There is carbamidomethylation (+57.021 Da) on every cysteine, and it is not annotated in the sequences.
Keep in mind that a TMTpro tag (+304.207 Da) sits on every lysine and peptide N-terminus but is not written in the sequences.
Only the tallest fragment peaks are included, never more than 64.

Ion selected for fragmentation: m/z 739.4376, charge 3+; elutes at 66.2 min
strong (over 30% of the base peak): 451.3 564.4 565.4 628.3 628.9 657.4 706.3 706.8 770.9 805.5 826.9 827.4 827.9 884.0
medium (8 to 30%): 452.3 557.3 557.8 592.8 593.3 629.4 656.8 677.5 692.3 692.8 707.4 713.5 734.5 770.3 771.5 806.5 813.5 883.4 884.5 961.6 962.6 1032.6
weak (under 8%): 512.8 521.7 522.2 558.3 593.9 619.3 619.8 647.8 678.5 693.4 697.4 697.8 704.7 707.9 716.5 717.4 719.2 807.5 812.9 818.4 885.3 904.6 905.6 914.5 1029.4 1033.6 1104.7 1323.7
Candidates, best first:
1. SNIGHTQAAAGVAGIIK [60%]
2. SNLGHTQAAAGVAGIIK [40%]
Leucine and isoleucine cannot be told apart here.
Measured neutral mass: 2215.291 Da
Ion assignments, assuming the first: {"y1": 451.3, "y2": 564.4, "y3": 677.5, "y4": 734.5, "y5": 805.5, "y6": 904.6, "y7": 961.6, "y8": 1032.6, "b5": 813.5, "b6": 914.5, "b8^2": 557.3, "b9^2": 593.3, "b10^2": 628.3, "b11^2": 656.8, "b12^2": 706.8, "b14^2": 770.3, "b15^2": 827.4, "b16^2": 884.0, "y4-H2O": 716.5, "b11-H2O^2": 647.8, "b12-H2O^2": 697.4, "y1 isotope": 452.3, "y2 isotope": 565.4, "y3 isotope": 678.5, "y5 isotope": 806.5, "y6 isotope": 905.6, "y7 isotope": 962.6, "y8 isotope": 1033.6}

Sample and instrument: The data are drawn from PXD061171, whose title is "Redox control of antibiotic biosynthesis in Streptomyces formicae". Sample from Streptomyces formicae. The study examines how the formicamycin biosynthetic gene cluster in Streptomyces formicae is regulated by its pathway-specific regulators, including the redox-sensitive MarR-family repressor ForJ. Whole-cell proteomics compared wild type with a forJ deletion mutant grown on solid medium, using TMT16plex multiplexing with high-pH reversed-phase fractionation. Conditions of this sample: material: whole-cell biomass; medium: SFM agar; time: 5 days growth. Peptides were produced with trypsin as the protease. Which instrument and fragmentation? Orbitrap Eclipse and CID. Fragments were measured at unit resolution, so match them within 0.5 m/z.